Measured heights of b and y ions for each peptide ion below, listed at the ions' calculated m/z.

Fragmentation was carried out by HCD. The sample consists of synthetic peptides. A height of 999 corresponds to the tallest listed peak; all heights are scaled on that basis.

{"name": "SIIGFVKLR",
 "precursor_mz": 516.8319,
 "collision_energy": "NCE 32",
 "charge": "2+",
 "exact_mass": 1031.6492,
 "mass": [175.119, 201.123, 258.187, 288.203, 314.207, 331.721, 360.232, 371.229, 416.298, 416.774, 473.316, 515.366, 518.297, 662.435, 719.456, 832.540, 858.545],
 "intensity": [81, 492, 11, 42, 39, 82, 294, 34, 106, 693, 40, 182, 9, 172, 999, 797, 10],
 "label": ["y1", "b2", "y4²⁺", "y2", "b3", "y5²⁺", "y6²⁺", "b4", "y3", "y7²⁺", "y8²⁺", "y4", "b5", "y5", "y6", "y7", "b8"]}

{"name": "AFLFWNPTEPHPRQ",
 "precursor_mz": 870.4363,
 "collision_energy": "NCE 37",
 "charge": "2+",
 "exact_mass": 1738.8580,
 "mass": [219.113, 332.197, 400.230, 479.265, 481.246, 634.342, 665.345, 763.385, 779.388, 864.432, 961.485, 1075.528, 1261.607, 1408.676],
 "intensity": [636, 406, 329, 66, 60, 775, 51, 61, 20, 108, 999, 420, 264, 63],
 "label": ["b2", "b3", "y3", "b4", "y8²⁺", "y5", "b5", "y6", "b6", "y7", "y8", "y9", "y10", "y11"]}

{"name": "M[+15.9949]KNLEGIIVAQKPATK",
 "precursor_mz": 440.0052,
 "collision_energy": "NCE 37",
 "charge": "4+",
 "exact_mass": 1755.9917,
 "mass": [147.113, 208.629, 248.160, 252.136, 272.676, 276.138, 319.198, 319.203, 336.706, 345.168, 372.224, 390.181, 401.710, 416.250, 421.758, 478.300, 503.265, 544.345, 563.353, 632.307, 672.404, 689.329, 743.441, 802.413, 842.509, 955.594],
 "intensity": [167, 13, 179, 19, 10, 156, 69, 69, 32, 11, 254, 219, 6, 999, 221, 83, 120, 286, 13, 10, 133, 74, 516, 30, 197, 35],
 "label": ["y1", "y4²⁺", "y2", "b4²⁺", "y5²⁺", "b2", "y3", "y9³⁺", "y6²⁺", "b6²⁺", "y7²⁺", "b3", "b7²⁺", "y4", "y8²⁺", "y9²⁺", "b4", "y5", "y11²⁺", "b5", "y6", "b6", "y7", "b7", "y8", "y9"]}

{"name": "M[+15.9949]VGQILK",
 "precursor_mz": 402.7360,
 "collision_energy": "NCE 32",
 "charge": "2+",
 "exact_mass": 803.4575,
 "mass": [147.113, 247.111, 251.173, 260.197, 304.133, 373.281, 432.191, 501.340, 545.275, 558.361, 657.429],
 "intensity": [890, 163, 5, 668, 68, 222, 158, 55, 56, 999, 214],
 "label": ["y1", "b2", "y4²⁺", "y2", "b3", "y3", "b4", "y4", "b5", "y5", "y6"]}

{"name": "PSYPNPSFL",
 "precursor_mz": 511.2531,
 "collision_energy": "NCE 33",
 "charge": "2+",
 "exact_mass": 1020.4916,
 "mass": [132.102, 185.092, 279.170, 348.155, 445.208, 463.255, 559.251, 743.336],
 "intensity": [433, 149, 474, 250, 92, 95, 999, 147],
 "label": ["y1", "b2", "y2", "b3", "b4", "y4", "b5", "b7"]}

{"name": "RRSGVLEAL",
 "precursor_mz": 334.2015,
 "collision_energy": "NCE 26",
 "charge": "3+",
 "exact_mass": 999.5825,
 "mass": [132.102, 203.139, 278.669, 335.211, 399.733, 435.251, 798.458],
 "intensity": [469, 83, 65, 189, 999, 277, 53],
 "label": ["y1", "y2", "b5²⁺", "b6²⁺", "b7²⁺", "b8²⁺", "b7"]}

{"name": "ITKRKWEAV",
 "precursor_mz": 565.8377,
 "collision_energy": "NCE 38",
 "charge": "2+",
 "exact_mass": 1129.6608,
 "mass": [118.086, 189.123, 215.139, 471.780, 507.298, 509.296, 916.536, 942.552, 1017.584],
 "intensity": [437, 352, 281, 368, 490, 490, 375, 243, 999],
 "label": ["y1", "y2", "b2", "b7²⁺", "b8²⁺", "y8²⁺", "y7", "b7", "y8"]}

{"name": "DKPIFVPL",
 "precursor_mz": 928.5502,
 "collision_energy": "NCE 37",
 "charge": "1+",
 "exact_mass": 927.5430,
 "mass": [229.155, 244.129, 328.223, 341.182, 454.266, 601.334, 700.403],
 "intensity": [999, 577, 58, 199, 140, 212, 108],
 "label": ["y2", "b2", "y3", "b3", "b4", "b5", "b6"]}

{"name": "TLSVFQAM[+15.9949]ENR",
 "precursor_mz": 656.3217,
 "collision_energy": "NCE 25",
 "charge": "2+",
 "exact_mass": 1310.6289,
 "mass": [175.119, 215.139, 289.162, 302.171, 382.671, 401.239, 418.204, 456.206, 505.740, 548.308, 549.256, 565.240, 605.798, 636.277, 764.336, 911.404, 1010.472, 1097.504],
 "intensity": [99, 559, 72, 255, 15, 60, 69, 253, 31, 20, 245, 160, 29, 424, 438, 999, 254, 890],
 "label": ["y1", "b2", "y2", "b3", "y6²⁺", "b4", "y3", "y7²⁺", "y8²⁺", "b5", "y9²⁺", "y4", "y10²⁺", "y5", "y6", "y7", "y8", "y9"]}

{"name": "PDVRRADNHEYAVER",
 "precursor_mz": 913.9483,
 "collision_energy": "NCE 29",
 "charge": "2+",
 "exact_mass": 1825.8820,
 "mass": [175.119, 304.162, 468.257, 474.267, 624.358, 637.330, 680.324, 695.395, 758.374, 766.373, 807.908, 810.422, 826.892, 865.422, 903.432, 924.465, 1017.475, 1132.502, 1190.566, 1203.539, 1359.640, 1652.778],
 "intensity": [180, 6, 24, 7, 9, 60, 13, 13, 11, 10, 999, 125, 125, 11, 29, 10, 176, 15, 20, 23, 16, 54],
 "label": ["y1", "y2", "b4", "y4", "b5", "y5", "y11²⁺", "b6", "y12²⁺", "y6", "y13²⁺", "b7", "b14²⁺", "y14²⁺", "y7", "b8", "y8", "y9", "b10", "y10", "y11", "b14"]}

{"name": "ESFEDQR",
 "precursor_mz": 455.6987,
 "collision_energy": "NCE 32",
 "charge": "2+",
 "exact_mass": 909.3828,
 "mass": [175.119, 217.082, 303.178, 347.661, 364.150, 418.204, 547.247, 694.315, 781.348],
 "intensity": [189, 55, 999, 57, 11, 435, 652, 324, 109],
 "label": ["y1", "b2", "y2", "y5²⁺", "b3", "y3", "y4", "y5", "y6"]}

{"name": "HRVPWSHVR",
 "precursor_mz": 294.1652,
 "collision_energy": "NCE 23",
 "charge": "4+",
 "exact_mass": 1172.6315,
 "mass": [147.587, 175.119, 197.121, 206.127, 245.648, 249.643, 261.142, 274.187, 294.164, 294.167, 300.824, 338.688, 342.682, 346.198, 382.204, 391.209, 393.236, 411.246, 440.743, 450.733, 498.278, 684.358],
 "intensity": [32, 32, 4, 23, 6, 4, 12, 99, 999, 999, 15, 12, 9, 17, 19, 47, 9, 35, 7, 5, 28, 21],
 "label": ["b2²⁺", "y1", "b3²⁺", "y3²⁺", "b4²⁺", "y4²⁺", "y6³⁺", "y2", "y7³⁺", "b2", "b7³⁺", "b5²⁺", "y5²⁺", "y8³⁺", "b6²⁺", "y6²⁺", "b3", "y3", "y7²⁺", "b7²⁺", "y4", "y5"]}

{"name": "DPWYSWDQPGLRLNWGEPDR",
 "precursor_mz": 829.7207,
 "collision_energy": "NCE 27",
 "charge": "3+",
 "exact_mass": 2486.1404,
 "mass": [175.119, 213.087, 387.199, 399.166, 562.230, 649.262, 705.368, 769.397, 826.911, 919.950, 957.950, 963.466, 1044.998, 1138.038],
 "intensity": [55, 112, 43, 278, 144, 37, 204, 240, 183, 237, 27, 999, 535, 233],
 "label": ["y1", "b2", "y3", "b3", "b4", "b5", "y12²⁺", "y13²⁺", "y14²⁺", "y15²⁺", "b15²⁺", "y16²⁺", "y17²⁺", "y18²⁺"]}